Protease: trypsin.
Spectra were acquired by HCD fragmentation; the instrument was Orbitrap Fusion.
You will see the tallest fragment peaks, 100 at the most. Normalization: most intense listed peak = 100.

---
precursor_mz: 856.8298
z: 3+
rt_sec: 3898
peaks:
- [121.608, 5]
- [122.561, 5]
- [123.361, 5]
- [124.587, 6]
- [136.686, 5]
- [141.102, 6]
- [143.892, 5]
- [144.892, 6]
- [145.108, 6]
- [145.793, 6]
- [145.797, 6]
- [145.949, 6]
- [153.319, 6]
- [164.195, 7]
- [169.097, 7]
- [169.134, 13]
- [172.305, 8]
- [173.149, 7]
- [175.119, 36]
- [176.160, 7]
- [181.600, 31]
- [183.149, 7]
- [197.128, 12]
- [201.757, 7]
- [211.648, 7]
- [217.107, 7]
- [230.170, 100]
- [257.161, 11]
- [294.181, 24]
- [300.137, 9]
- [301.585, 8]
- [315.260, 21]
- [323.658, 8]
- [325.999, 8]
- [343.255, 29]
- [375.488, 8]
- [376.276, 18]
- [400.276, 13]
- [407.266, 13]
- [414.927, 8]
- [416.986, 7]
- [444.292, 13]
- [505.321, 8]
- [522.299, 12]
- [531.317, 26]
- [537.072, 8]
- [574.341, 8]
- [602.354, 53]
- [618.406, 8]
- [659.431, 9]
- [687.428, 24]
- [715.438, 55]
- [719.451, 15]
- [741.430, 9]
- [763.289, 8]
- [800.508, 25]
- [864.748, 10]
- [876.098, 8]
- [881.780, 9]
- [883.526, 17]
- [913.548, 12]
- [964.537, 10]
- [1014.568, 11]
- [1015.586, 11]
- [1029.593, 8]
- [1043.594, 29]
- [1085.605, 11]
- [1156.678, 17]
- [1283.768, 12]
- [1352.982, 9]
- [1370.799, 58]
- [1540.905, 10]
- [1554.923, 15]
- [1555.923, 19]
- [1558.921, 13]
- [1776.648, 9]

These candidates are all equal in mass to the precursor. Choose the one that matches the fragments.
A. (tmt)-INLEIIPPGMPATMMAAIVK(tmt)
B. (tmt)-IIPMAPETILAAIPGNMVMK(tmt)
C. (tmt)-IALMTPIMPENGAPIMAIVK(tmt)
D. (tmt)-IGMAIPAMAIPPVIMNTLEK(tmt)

Selected: D, (tmt)-IGMAIPAMAIPPVIMNTLEK(tmt).

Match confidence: very strong, 99%
Matched peaks: intact tag = 230.17 | int(PPV) = 294.18 | int(PAM) = 300.14 | a1 = 315.26 | b1 = 343.26 | y1 = 376.28 | b2 = 400.28 | int(IPPV) = 407.27 | y2 = 505.32 | b3 = 531.32 | b4 = 602.35 | y3 = 618.41 | b5 = 715.44 | y4 = 719.45 | b7 = 883.53 | y6 = 964.54 | b8 = 1014.57 | b9 = 1085.61 | y10 = 1370.80 | y12 = 1554.92 | y12 M+1 = 1555.92